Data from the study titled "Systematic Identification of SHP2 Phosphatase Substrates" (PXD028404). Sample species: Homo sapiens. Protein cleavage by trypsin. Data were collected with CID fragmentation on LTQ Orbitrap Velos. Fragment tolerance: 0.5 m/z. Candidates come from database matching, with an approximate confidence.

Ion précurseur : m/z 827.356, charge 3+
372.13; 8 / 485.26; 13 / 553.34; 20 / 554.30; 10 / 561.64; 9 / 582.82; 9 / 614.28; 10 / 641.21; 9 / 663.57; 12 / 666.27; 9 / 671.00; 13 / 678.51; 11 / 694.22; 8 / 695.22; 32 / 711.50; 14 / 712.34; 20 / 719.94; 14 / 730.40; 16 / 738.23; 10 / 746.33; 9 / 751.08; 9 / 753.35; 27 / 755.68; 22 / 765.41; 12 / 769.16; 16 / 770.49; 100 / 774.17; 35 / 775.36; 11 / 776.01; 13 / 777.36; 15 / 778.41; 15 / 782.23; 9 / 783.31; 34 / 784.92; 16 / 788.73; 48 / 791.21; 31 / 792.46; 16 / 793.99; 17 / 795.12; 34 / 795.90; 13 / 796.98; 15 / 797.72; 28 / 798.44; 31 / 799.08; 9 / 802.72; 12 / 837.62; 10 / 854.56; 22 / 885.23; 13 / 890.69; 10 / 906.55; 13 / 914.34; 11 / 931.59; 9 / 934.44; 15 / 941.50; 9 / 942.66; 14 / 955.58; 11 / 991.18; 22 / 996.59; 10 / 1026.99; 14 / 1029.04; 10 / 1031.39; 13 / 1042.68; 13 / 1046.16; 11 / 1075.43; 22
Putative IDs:
- QGSPDQVS[+79.9663]PVSEM[+15.9949]TSTSLYQDK (prob. 0.55)
- QGSPDQVSPVS[+79.9663]EM[+15.9949]TSTSLYQDK (prob. 0.25)
From protein: Microtubule-associated protein 1B (MAP1B, P46821)
Residues: 1436-1457
Organism: Homo sapiens
Ions assigned (first sequence): 770.49 (b14(2+)), 795.12 (precursor-H3PO4(3+)), 753.35 (y6), 1075.43 (b10), 854.56 (y7), 553.34 (y4), 712.34 (b7), 934.44 (y16(2+)), 719.94 (b13(2+)), 671.00 (b13-H3PO4(2+)), 485.26 (b5), 1046.16 (b19(2+)), 554.30 (y4 M+1), 666.27 (y5), 941.50 (y8)